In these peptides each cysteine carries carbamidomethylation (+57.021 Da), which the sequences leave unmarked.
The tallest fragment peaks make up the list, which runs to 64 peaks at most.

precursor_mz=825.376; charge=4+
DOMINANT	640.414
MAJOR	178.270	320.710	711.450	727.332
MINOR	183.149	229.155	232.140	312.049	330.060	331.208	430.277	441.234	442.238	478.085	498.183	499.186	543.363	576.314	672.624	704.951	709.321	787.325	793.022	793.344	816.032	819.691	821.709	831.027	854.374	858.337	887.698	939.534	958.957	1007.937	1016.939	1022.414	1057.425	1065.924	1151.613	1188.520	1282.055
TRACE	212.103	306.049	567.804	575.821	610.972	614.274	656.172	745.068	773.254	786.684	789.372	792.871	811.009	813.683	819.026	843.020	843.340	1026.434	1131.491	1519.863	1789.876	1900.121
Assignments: none
Top candidate: not identified

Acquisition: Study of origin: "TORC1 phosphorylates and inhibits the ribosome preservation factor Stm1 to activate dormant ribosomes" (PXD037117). The study's record names Saccharomyces cerevisiae and Homo sapiens. Recorded for this sample: extract: phosphopeptides (Fe(III)-IMAC enrichment). Which instrument? Orbitrap Fusion Lumos.